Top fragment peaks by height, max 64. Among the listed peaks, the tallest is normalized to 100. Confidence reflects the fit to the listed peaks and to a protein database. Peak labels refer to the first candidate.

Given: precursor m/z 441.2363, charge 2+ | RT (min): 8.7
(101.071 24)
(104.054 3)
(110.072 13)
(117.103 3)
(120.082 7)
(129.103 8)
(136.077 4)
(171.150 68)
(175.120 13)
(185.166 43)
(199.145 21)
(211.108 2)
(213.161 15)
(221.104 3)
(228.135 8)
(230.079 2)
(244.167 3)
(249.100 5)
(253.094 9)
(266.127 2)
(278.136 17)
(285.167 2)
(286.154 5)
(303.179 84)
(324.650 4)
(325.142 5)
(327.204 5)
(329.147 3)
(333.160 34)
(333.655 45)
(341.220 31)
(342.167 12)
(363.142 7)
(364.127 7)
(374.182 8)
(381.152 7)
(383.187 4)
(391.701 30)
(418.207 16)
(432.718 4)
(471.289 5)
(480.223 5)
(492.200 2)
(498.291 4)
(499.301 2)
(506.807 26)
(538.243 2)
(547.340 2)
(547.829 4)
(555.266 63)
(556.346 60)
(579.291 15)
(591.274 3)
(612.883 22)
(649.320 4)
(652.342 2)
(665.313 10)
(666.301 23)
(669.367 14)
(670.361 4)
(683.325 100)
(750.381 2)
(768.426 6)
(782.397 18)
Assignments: 175.120: y1+ +R, 303.179: y2+ +Q, 418.207: y3+ +D, 555.266: y4+ +H, 278.136: y4++, 683.325: y5+ +Q, 342.167: y5++, 782.397: y6+ +V, 391.701: y6++, 199.145: b2+ +VV, 327.204: b3+ +Q, 579.291: b5+ +HD, 285.167: y2-H2O+, 286.154: y2-NH3+, 538.243: y4-NH3+, 665.313: y5-H2O+, 666.301: y5-NH3+, 333.160: y5-H2O++, 333.655: y5-NH3++, 383.187: y6-NH3++, 171.150: a2+, 432.718: p-NH3++, 228.135: int VQ, 253.094: int HD, 266.127: int QH, 381.152: int QHD, 480.223: int VQHD, 101.071: immonium Q, 110.072: immonium H
Match: VVQHDQR
P(correct): 99%
Other candidates: -
Modifications: none
Formula: C36H60N14O12
Theoretical neutral mass: 880.4515 Da
Precursor mass error: +7.4 ppm
Share of listed intensity explained: 67%
Bond coverage: 6 of 6
Protein match: CRISPR type III-associated RAMP protein Cmr6 (DEACI_0428, A0A8S0X0X0)
Protein positions: 183-189
Species: Acididesulfobacillus acetoxydans
Observed mass: 880.458 Da
Termini: one end was not made by the enzyme
Residues whose order the peaks leave open: none

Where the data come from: Origin (species): Acididesulfobacillus acetoxydans. Sample conditions: strain: DSM 29876; material: cells; medium: anoxic basal medium with glycerol and yeast extract; time: mid-exponential phase; treatment: nitrate as electron acceptor (20 mM nitrate). For digestion, trypsin was used. How were the spectra acquired? On Orbitrap Exploris 480, using HCD.